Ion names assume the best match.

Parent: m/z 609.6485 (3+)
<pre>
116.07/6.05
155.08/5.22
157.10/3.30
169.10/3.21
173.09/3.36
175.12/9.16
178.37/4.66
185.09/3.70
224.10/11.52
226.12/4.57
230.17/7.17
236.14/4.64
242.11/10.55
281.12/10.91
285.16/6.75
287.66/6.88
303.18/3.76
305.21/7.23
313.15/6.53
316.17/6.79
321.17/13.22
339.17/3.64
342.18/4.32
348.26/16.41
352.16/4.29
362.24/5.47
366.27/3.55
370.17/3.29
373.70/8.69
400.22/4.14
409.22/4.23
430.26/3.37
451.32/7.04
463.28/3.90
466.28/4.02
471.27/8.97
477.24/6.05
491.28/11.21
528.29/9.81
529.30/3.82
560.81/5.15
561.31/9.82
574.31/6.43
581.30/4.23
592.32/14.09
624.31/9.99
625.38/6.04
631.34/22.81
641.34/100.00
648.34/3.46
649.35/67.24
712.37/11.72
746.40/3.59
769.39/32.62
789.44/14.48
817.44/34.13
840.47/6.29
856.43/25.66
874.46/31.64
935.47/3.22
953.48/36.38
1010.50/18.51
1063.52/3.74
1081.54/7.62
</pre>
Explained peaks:
175.12 y1 +R
303.18 y3 +GA
471.27 y5 +PA
236.14 y5(2+)
528.29 y6 +G
641.34 y7 +P(ox)
321.17 y7(2+)
712.37 y8 +A
769.39 y9 +G
856.43 y10 +S
953.48 y11 +P
477.24 y11(2+)
1010.50 y12 +G
1081.54 y13 +A
362.24 b1 +(tmtpro)-G
491.28 b2 +E
592.32 b3 +T
649.35 b4 +G
746.40 b5 +P
817.44 b6 +A
874.46 b7 +G
624.31 y7-NH3
935.47 y11-H2O
1063.52 y13-H2O
574.31 b3-H2O
631.34 b4-H2O
463.28 a2
789.44 a6
155.08 int. GP
157.10 int. PS-CO
169.10 int. PA
185.09 int. PS
224.10 int. GPS-H2O
226.12 int. GPA
242.11 int. GPS
313.15 int. AGPS
339.17 int. AP(ox)GP
305.21 cleaved tag
Sequence: (tmtpro)-GETGPAGPSGAP(ox)GPAGAR
P(correct): 0.90
Could also be: nothing close
PTMs: a TMTpro tag on the N-terminus and oxidation on P12
Molecular formula: C70[13C]7H124N22[15N]2O27
Theoretical neutral mass: 1825.9243 Da
Error: -0.4 ppm
Matched intensity: 79%
Bonds covered: 15 of 17
Protein match: Collagen alpha-1(III) chain (Col3a1, P08121)
Organism: Mus musculus
Observed mass: 1825.924 Da

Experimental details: Organism: Mus musculus. Conditions of this sample: material: pancreas tissue; extract: phosphopeptide enrichment (Fe-NTA). The digesting enzyme was trypsin. Spectra from Orbitrap Fusion Lumos, fragmentation method HCD.